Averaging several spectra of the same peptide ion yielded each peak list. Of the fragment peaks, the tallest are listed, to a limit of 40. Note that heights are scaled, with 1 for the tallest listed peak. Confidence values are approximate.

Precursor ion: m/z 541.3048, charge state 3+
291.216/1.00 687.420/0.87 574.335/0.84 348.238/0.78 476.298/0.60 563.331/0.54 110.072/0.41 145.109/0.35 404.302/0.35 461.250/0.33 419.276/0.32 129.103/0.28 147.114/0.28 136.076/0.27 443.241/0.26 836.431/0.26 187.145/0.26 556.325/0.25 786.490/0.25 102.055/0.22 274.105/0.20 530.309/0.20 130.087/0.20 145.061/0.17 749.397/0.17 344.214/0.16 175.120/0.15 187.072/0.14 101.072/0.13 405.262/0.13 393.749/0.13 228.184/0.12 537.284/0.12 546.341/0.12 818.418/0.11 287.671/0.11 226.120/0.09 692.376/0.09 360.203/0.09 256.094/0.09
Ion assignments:
  291.22 y1
  687.42 b5
  574.34 b4
  348.24 y2
  476.30 y4
  563.33 y5
  145.11 whole tag
  461.25 b3
  419.28 y3
  443.24 b3-H2O
  836.43 y8
  556.33 b4-H2O
  786.49 b6
  102.06 Imm-E
  274.11 SGE internal
  145.06 SG internal
  749.40 y7
  187.07 GE internal
  101.07 Imm-Q
  546.34 a4
  818.42 y8-H2O
  692.38 y6
  360.20 b2
  256.09 SGE-H2O internal
Ranking:
1. (itraq4)-SQTIIVSGESGAGK(itraq4): firm
Modifications: an iTRAQ 4-plex tag on the N-terminus and an iTRAQ 4-plex tag on K14; Molecular formula: C63[13C]6H120N18[15N]2O24; Monoisotopic mass: 1620.8926 Da; Share of listed intensity explained: 72%; Bond coverage: 12 of 13; Protein match: Myosin-A (MyoA, Q8IDR3); Location: 184-197; Order not fixed by the main ion series: S1-Q2

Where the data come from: In terms of species, the sample is from Plasmodium falciparum. Fragmentation was carried out by HCD.